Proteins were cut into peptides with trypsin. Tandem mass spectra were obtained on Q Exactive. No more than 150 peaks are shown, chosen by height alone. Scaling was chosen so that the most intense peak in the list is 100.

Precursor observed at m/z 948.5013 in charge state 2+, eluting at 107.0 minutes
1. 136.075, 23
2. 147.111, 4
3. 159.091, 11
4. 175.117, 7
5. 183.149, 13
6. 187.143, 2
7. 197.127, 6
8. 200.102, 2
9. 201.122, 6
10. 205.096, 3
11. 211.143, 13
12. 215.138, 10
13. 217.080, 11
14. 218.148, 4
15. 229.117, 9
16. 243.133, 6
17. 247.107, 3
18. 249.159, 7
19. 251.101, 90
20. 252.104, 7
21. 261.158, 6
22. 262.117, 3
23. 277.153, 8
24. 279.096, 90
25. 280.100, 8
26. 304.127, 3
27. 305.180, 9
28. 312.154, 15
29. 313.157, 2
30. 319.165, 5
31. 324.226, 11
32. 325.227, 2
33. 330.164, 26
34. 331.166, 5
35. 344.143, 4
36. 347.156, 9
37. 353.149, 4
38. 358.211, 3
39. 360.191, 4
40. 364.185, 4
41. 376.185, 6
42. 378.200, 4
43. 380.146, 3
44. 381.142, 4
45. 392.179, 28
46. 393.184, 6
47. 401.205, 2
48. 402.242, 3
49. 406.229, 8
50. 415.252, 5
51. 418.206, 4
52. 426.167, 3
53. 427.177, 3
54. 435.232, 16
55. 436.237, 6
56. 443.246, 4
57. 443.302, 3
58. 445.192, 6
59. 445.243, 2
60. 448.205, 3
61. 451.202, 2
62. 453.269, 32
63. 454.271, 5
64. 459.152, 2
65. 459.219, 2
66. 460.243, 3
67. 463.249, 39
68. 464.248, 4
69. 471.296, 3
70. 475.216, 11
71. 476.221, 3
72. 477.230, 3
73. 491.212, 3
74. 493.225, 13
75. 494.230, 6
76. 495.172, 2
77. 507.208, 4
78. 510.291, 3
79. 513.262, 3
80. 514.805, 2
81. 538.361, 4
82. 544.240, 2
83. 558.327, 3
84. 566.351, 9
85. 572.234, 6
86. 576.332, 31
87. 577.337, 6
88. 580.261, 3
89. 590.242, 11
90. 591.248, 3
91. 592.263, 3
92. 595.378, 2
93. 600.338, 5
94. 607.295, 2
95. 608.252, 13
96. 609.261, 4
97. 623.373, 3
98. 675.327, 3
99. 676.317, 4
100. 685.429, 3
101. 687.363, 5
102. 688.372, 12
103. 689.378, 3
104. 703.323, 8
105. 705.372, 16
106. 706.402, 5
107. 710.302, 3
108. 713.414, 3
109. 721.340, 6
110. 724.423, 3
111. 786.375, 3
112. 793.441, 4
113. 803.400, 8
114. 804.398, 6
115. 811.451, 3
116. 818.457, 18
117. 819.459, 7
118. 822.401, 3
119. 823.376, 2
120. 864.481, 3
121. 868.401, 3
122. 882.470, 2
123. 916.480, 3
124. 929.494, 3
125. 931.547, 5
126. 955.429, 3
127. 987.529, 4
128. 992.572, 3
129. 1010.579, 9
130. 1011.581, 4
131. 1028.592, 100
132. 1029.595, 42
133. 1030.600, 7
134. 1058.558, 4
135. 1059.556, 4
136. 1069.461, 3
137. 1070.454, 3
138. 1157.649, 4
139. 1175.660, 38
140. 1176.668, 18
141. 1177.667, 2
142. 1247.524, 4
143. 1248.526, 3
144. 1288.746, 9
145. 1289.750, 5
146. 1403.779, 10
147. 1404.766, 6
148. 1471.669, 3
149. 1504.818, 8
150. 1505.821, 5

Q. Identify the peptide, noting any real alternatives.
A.
- DYLTDLFPILEIGTSAK (very strong)

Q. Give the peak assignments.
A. 136.075 immonium Y; 147.111 y(1)+; 183.149 PI-CO internal; 187.143 LT-CO internal; 197.127 LT-H2O internal; 201.122 y(2)-NH3+; 211.143 PI internal; 215.138 LT internal; 217.080 TD internal; 218.148 y(2)+; 229.117 DL internal; 243.133 LE internal; 249.159 YL-CO internal; 251.101 a(2)+; 252.104 a(2)+ isotope; 261.158 LF internal; 277.153 YL internal; 279.096 b(2)+; 280.100 b(2)+ isotope; 305.180 y(3)+; 312.154 LTD-H2O internal; 313.157 LTD-H2O internal isotope; 324.226 PIL internal; 325.227 PIL internal isotope; 330.164 LTD internal; 331.166 LTD internal isotope; 358.211 LFP internal; 360.191 YLT-H2O internal; 364.185 a(3)+; 376.185 DLF internal; 378.200 YLT internal; 392.179 b(3)+; 393.184 b(3)+ isotope; 406.229 y(4)+; 443.246 LTDL internal; 453.269 PILE internal; 454.271 PILE internal isotope; 463.249 y(5)+; 464.248 y(5)+ isotope; 471.296 LFPI internal; 475.216 b(4)-H2O+; 476.221 b(4)-H2O+ isotope; 477.230 TDLF internal; 493.225 b(4)+; 494.230 b(4)+ isotope; 514.805 y(10)++; 558.327 y(6)-H2O+; 566.351 PILEI internal; 576.332 y(6)+; 577.337 y(6)+ isotope; 580.261 a(5)+; 590.242 b(5)-H2O+; 591.248 b(5)-H2O+ isotope; 608.252 b(5)+; 609.261 b(5)+ isotope; 623.373 PILEIG internal; 687.363 y(7)-H2O+; 703.323 b(6)-H2O+; 705.372 y(7)+; 721.340 b(6)+; 818.457 y(8)+; 819.459 y(8)+ isotope; 868.401 b(7)+; 882.470 y(16)-NH3++; 931.547 y(9)+; 1010.579 y(10)-H2O+; 1011.581 y(10)-H2O+ isotope; 1028.592 y(10)+; 1029.595 y(10)+ isotope; 1030.600 y(10)+ 2nd isotope; 1157.649 y(11)-H2O+; 1175.660 y(11)+; 1176.668 y(11)+ isotope; 1177.667 y(11)+ 2nd isotope; 1288.746 y(12)+; 1289.750 y(12)+ isotope; 1403.779 y(13)+; 1504.818 y(14)+; 1505.821 y(14)+ isotope

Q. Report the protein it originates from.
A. Isocitrate dehydrogenase [NADP] (idh, A0A0K2G8E9), residues 549 to 565.

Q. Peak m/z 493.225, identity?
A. The peak at m/z 493.225 is the ion b(4)+, which here means the first 4 residues (DYLT), charge 1+.